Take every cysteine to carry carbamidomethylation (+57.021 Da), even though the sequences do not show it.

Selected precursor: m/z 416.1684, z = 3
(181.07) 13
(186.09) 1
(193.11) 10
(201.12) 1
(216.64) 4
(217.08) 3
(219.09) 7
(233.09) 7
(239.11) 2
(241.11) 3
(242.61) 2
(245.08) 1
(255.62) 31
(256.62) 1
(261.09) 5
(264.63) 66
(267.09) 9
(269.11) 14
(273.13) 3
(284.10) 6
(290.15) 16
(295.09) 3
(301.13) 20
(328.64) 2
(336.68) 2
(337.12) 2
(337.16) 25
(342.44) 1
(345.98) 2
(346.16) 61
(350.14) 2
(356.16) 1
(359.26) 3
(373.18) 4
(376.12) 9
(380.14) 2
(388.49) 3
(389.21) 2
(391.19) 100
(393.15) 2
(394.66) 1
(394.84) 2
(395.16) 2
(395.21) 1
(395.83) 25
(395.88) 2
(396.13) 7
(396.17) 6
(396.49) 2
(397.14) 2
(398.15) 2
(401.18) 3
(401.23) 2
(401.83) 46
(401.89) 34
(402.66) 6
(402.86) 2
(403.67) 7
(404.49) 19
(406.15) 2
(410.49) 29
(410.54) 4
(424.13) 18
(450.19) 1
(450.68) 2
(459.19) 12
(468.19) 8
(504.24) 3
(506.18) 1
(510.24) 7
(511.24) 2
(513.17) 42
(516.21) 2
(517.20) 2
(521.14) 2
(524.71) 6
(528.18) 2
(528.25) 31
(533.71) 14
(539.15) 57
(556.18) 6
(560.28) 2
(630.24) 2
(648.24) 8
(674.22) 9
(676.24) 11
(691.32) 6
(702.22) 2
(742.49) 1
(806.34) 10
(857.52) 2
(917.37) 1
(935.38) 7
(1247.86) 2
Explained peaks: 290.15: y2; 391.19: y3; 528.25: y4; 264.63: y4++; 691.32: y5; 346.16: y5++; 806.34: y6; 403.67: y6++; 935.38: y7; 468.19: y7++; 533.71: y8++; 181.07: b1; 556.18: b4; 373.18: y3-H2O; 510.24: y4-H2O; 255.62: y4-H2O++; 337.16: y5-H2O++; 395.16: y6-NH3++; 917.37: y7-H2O; 459.19: y7-H2O++; 524.71: y8-H2O++; 410.49: p-NH3+++; 217.08: int. TD; 233.09: int. ME-CO; 239.11: int. HT; 245.08: int. ED; 261.09: int. ME; 273.13: int. YH-CO; 301.13: int. YH; 376.12: int. MED; 517.20: int. DYHT
Best candidate: [Carbamyl]-HMEDYHTDR (secure, 99%)
Mods: carbamylation on the N-terminus
Chemical formula: C50H71N17O19S
Calculated mass: 1245.4833 Da
Order taken from the database: D8-R9

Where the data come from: Origin (species): Homo sapiens. Recorded for this sample: strain: BT-474; material: cultured breast cancer cells; extract: full proteome, hydrophilic strong anion exchange fractionation; fraction: 21. Cleaved with trypsin. Tandem mass spectra were obtained by HCD.